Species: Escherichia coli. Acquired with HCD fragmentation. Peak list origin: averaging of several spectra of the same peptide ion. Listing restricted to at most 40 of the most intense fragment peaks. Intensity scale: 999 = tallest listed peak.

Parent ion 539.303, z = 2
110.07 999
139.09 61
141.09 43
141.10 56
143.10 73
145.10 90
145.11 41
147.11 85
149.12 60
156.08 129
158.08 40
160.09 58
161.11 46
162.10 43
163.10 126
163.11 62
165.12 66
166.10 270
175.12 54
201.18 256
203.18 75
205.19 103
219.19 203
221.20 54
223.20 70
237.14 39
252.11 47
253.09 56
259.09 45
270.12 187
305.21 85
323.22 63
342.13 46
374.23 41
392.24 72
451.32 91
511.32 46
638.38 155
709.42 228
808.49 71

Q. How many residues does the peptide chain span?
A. 7 amino acid residues.

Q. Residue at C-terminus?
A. That is asparagine (N).

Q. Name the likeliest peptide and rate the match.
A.
  [iTRAQ8plex]-SFVAVHN (very strong, 98%)

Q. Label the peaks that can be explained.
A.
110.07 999 immonium H
139.09 61 none
141.09 43 none
141.10 56 none
143.10 73 none
145.10 90 none
145.11 41 none
147.11 85 none
149.12 60 none
156.08 129 none
158.08 40 none
160.09 58 none
161.11 46 none
162.10 43 none
163.10 126 none
163.11 62 none
165.12 66 none
166.10 270 none
175.12 54 none
201.18 256 none
203.18 75 none
205.19 103 none
219.19 203 none
221.20 54 none
223.20 70 none
237.14 39 internal VH
252.11 47 y2-H2O
253.09 56 y2-NH3
259.09 45 none
270.12 187 y2
305.21 85 cleaved tag
323.22 63 none
342.13 46 none
374.23 41 none
392.24 72 b1
451.32 91 none
511.32 46 a2
638.38 155 b3
709.42 228 b4
808.49 71 b5

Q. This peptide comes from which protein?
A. Outer membrane protein Slp (slp, P37194), residues 37 to 43.